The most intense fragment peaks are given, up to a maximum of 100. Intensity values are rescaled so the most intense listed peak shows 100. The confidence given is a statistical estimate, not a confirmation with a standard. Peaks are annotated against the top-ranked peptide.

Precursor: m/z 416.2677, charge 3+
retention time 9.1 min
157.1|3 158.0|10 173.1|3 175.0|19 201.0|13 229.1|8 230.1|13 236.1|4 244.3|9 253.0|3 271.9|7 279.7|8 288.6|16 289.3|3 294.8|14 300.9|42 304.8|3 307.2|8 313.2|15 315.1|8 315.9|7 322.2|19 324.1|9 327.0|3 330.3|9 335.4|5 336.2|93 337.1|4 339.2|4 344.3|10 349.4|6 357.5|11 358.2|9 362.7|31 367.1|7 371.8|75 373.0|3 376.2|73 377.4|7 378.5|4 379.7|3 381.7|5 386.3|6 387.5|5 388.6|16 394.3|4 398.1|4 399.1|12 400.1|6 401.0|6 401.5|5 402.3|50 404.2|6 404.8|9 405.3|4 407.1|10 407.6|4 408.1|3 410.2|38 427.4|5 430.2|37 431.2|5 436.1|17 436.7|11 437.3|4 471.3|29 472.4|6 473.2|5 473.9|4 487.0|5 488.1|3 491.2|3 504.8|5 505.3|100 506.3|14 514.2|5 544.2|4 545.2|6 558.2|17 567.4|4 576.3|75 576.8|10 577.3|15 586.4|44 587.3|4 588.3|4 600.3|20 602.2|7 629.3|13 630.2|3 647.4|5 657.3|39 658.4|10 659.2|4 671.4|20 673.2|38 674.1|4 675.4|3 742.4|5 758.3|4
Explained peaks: y1 +K[+229.1629] = 376.2, y2 +E = 505.3, y3 +A = 576.3, y4 +A = 647.4, y4^2+ = 324.1, y5^2+ +E = 388.6, b2 +LK[+229.1629] = 471.3, b3 +E = 600.3, b3^2+ = 300.9, b4 +A = 671.4, b4^2+ = 336.2, b5 +A = 742.4, b5^2+ = 371.8, b6^2+ +E = 436.1, y4-H2O = 629.3, b5-H2O^2+ = 362.7, prec-H2O^3+ = 410.2, y1 isotope = 377.4, b2 isotope = 472.4, y2 isotope = 506.3, y4-H2O isotope = 630.2
Candidate: LK[+229.1629]EAAEK[+229.1629] (prob. 0.98)
Modifications: a TMT 6/10/11-plex tag on K2 and a TMT 6/10/11-plex tag on K7
Formula: C50[13C]8H101N11[15N]2O16
Calculated monoisotopic mass: 1245.7698 Da
Precursor error: +9.2 ppm
Share of listed intensity explained: 49%
Cleavages seen: 5 of 6
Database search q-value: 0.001
Protein match: Chaperone protein DnaK (dnaK, P0A6Z0)
Position in protein: 262-268
Residues the ladder does not order: L1-K2

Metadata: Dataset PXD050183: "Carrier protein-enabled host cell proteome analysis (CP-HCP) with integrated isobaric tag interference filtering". Material from Escherichia coli was analysed. Recorded for this sample: strain: DH5-alpha; material: cell lysate digest; medium: LB broth. Digestion enzyme: trypsin. Instrument: Orbitrap Fusion; fragmentation: CID. Fragment tolerance: 0.5 m/z.